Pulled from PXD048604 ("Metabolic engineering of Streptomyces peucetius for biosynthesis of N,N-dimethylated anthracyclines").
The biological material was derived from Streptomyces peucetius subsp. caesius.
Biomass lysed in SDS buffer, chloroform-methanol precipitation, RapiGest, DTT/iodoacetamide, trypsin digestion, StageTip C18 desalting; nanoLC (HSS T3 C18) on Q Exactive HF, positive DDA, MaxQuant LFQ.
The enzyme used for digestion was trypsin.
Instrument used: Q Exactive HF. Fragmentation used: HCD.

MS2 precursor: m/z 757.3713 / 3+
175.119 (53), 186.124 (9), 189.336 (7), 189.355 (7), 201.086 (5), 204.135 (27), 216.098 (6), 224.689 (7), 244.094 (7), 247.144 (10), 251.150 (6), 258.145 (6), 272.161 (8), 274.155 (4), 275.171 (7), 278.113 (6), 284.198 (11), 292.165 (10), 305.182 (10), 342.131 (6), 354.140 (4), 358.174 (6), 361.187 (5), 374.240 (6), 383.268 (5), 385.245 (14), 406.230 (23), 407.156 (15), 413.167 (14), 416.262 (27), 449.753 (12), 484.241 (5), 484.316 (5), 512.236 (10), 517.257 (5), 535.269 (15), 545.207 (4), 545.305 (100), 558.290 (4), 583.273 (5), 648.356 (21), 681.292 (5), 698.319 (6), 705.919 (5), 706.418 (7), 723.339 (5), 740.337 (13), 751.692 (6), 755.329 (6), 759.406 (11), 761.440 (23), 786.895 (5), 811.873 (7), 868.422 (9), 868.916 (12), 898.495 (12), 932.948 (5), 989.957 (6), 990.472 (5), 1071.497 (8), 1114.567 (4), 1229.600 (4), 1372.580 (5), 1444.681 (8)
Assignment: KYNEYKSQDSEHLLETTGK
Confidence: confident, 99%
Competing matches: none found
Error: +2.6 ppm
Matched intensity: 41%
Precursor neutral mass: 2269.092 Da
Peak annotations: y_2 204.135 | y_3 305.182 | y_4 406.230 | y_5 535.269 | y_6 648.356 | y_7 761.440 | y_8 898.495 | y_8(2+) 449.753 | y_10 1114.567 | y_11 1229.600 | y_13 1444.681 | y_14(2+) 786.895 | y_17(2+) 989.957 | y_18(2+) 1071.497 | b_2 292.165 | b_5 698.319 | b_11 1372.580 | b_12(2+) 755.329 | b_13(2+) 811.873 | b_14(2+) 868.422 | b_15(2+) 932.948 | y_2-H2O 186.124 | y_5-H2O 517.257 | b_2-H2O 274.155 | b_5-NH3 681.292 | precursor-NH3(3+) 751.692 | internal SEH 354.140 | internal YNE 407.156 | b_14(2+) 13C 868.916